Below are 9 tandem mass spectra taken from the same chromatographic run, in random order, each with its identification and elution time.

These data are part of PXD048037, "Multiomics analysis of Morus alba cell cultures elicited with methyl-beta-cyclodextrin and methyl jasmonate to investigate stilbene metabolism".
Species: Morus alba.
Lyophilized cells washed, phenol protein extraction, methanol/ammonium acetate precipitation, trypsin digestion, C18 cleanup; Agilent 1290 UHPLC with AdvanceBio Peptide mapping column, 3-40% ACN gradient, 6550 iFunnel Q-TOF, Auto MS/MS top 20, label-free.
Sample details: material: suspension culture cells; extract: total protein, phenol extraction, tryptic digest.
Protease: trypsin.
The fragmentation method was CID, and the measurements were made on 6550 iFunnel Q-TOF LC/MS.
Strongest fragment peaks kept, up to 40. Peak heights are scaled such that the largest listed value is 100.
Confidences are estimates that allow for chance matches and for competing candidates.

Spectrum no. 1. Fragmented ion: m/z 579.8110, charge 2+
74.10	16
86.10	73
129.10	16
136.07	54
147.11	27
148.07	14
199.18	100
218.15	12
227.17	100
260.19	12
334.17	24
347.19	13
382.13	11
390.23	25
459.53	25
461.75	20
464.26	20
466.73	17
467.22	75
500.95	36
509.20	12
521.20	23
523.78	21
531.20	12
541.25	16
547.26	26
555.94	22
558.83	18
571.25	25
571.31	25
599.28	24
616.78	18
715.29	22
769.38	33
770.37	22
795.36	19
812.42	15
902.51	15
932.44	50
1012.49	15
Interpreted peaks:
ion	m/z
y(1) +K	147.11
y(2) +A	218.15
y(3) +E	347.19
y(5) +HD	599.28
y(7) +GI	769.38
y(8) +Y	932.44
y(8)(2+)	466.73
b(2) +II	227.17
b(7)	812.42
b(9) +EA	1012.49
a(2)	199.18
prec-NH3(2+)	571.31
IYG internal	334.17
HDE internal	382.13
imm. L/I	86.10
imm. Y	136.07
Call: IIYGIHDEAK
Certainty: 0.99
Other contenders: none
Recorded at 28.0 min

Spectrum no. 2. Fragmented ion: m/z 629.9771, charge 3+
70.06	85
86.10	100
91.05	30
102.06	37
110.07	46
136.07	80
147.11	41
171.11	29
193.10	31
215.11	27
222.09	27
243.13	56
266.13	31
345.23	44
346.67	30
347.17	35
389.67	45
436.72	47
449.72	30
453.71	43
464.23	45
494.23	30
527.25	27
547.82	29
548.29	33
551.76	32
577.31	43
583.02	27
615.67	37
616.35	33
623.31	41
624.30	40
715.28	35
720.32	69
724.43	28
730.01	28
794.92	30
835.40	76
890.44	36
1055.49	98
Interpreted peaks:
ion	m/z
y(1) +K	147.11
y(4) +ETS	464.23
y(5) +I	577.31
y(7) +EE	835.40
y(9) +GY	1055.49
b(4)	494.23
b(6) +PE	720.32
b(8) +LG	890.44
b(9)(2+) +Y	527.25
b(8)-H2O(2+)	436.72
prec-NH3(3+)	624.30
imm. P	70.06
imm. L/I	86.10
imm. E	102.06
imm. H	110.07
imm. Y	136.07
Call: IHENPELGYEEIETSK
Certainty: 0.90
Other contenders: none
Recorded at 42.2 min

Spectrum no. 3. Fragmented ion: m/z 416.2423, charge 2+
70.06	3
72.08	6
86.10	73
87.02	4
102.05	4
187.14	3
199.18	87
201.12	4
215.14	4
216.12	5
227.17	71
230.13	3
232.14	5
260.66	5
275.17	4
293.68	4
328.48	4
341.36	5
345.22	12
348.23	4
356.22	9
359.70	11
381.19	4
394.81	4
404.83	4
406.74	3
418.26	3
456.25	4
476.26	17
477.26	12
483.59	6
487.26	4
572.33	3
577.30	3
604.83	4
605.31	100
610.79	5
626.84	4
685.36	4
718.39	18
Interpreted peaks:
ion	m/z
y(2) +GR	232.14
y(3) +I	345.22
y(4) +M	476.26
y(5) +E	605.31
y(6) +L	718.39
y(6)(2+)	359.70
b(2) +LL	227.17
b(3) +E	356.22
b(4) +M	487.26
a(2)	199.18
imm. L/I	86.10
imm. E	102.05
Call: LLEMIGR
Certainty: 0.98
Other contenders: none
Recorded at 46.1 min

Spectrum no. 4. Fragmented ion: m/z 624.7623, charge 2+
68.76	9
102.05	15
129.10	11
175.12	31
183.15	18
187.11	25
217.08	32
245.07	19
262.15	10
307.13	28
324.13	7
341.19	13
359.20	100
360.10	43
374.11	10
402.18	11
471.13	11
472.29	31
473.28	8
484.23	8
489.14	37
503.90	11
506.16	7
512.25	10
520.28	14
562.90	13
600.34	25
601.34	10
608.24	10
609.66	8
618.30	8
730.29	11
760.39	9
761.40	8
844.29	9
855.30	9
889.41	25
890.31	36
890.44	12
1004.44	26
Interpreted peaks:
ion	m/z
y(1) +R	175.12
y(2) +S	262.15
y(3) +P	359.20
y(4) +L	472.29
y(5) +Q	600.34
y(6) +C[Carbamidomethyl]	760.39
y(7) +E	889.41
y(8) +D	1004.44
b(2) +DE	245.07
b(3) +D	360.10
b(4) +E	489.14
b(7) +C[Carbamidomethyl]QL	890.31
y(3)-H2O	341.19
b(4)-H2O	471.13
a(2)	217.08
EDE internal	374.11
C[Carbamidomethyl]QL internal	402.18
imm. E	102.05
Call: DEDEC[Carbamidomethyl]QLPSR
Certainty: 0.99
Other contenders: none
Recorded at 19.1 min

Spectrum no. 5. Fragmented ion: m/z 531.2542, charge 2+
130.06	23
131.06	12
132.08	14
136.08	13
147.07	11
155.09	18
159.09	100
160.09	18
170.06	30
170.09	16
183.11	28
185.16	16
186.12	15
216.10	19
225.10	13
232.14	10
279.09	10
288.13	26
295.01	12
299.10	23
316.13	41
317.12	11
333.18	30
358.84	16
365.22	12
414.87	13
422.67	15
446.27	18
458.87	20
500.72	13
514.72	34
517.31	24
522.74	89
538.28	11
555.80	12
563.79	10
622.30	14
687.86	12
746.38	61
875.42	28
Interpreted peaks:
ion	m/z
y(2) +GR	232.14
y(3) +T	333.18
y(5) +AI	517.31
y(7) +ND	746.38
y(8) +E	875.42
b(2) +WE	316.13
a(2)	288.13
prec-NH3(2+)	522.74
imm. W	159.09
Call: WENDAITGR
Certainty: 0.99
Other contenders: none
Recorded at 27.5 min

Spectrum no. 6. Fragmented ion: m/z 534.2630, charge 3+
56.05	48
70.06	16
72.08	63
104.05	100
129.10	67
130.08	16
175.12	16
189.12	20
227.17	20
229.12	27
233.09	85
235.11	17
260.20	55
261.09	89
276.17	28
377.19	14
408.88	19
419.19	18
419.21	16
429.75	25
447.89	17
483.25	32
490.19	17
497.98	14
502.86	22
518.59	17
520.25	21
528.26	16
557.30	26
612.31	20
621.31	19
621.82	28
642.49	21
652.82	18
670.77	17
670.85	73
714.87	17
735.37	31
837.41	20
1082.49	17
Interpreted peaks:
ion	m/z
y(2) +IK	260.20
y(7)	837.41
y(7)(2+)	419.21
y(8)(2+) +K	483.25
y(10)(2+) +EF	621.31
y(11)(2+) +V	670.85
y(12)(2+) +E	735.37
b(2) +ME	261.09
y(1)-H2O	129.10
y(1)-NH3	130.08
y(10)-H2O(2+)	612.31
a(2)	233.09
prec-H2O(3+)	528.26
EV internal	229.12
SF internal	235.11
FK internal	276.17
imm. P	70.06
imm. V	72.08
imm. M	104.05
y(10)(2+) iso1	621.82
Call: MEVEFKPMSFDIK
Certainty: 0.99
Other contenders: none
Recorded at 71.0 min

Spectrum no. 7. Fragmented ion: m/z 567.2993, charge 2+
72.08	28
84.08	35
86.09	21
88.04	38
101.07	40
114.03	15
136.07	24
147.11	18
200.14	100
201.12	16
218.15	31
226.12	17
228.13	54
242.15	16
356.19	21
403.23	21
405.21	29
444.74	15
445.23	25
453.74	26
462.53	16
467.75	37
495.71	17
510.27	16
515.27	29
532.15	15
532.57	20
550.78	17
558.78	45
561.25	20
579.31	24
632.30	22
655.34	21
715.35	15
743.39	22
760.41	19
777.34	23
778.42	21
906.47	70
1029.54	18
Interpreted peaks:
ion	m/z
y(1) +K	147.11
y(2) +A	218.15
y(4) +AN	403.23
y(7) +EFV	778.42
y(8) +Q	906.47
y(8)(2+)	453.74
y(9)(2+) +L	510.27
b(2) +NL	228.13
b(3) +Q	356.19
b(5) +EF	632.30
y(7)-H2O	760.41
y(8)-H2O(2+)	444.74
y(8)-NH3(2+)	445.23
a(2)	200.14
prec-NH3(2+)	558.78
LQ internal	242.15
imm. V	72.08
imm. L/I	86.09
Call: NLQEFVANAK
Certainty: 0.99
Other contenders: none
Recorded at 43.1 min

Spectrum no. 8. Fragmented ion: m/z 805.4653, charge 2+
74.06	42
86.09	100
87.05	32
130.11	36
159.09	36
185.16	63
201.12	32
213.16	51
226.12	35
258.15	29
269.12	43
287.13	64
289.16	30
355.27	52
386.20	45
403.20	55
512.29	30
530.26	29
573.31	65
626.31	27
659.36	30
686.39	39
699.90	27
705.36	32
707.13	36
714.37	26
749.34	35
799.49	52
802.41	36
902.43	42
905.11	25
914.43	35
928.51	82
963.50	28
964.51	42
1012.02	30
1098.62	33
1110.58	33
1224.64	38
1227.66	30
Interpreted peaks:
ion	m/z
y(2) +NR	289.16
y(3) +N	403.20
y(5) +GI	573.31
y(6) +I	686.39
y(8) +EL	928.51
y(10) +GI	1098.62
y(11) +E	1227.66
b(2) +VL	213.16
y(9)-H2O(2+)	512.29
a(2)	185.16
imm. L/I	86.09
Call: VLGIEGIELIGINNR
Certainty: 0.99
Other contenders: none
Recorded at 85.5 min

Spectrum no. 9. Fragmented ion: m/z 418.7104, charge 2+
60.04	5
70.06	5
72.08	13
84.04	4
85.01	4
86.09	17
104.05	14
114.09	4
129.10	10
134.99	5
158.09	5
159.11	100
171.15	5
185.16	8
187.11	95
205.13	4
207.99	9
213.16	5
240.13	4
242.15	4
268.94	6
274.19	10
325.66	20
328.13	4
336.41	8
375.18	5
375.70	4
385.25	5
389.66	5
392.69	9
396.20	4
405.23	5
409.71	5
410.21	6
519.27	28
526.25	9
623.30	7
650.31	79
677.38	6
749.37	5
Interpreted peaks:
ion	m/z
y(2) +VR	274.19
y(3) +M	405.23
y(4) +N	519.27
y(5) +M	650.31
y(5)(2+)	325.66
b(2) +SV	187.11
y(1)-NH3	158.09
a(1)	60.04
a(2)	159.11
prec-H2O(2+)	409.71
imm. V	72.08
imm. M	104.05
Call: SVMNMVR
Certainty: 0.99
Other contenders: none
Recorded at 32.7 min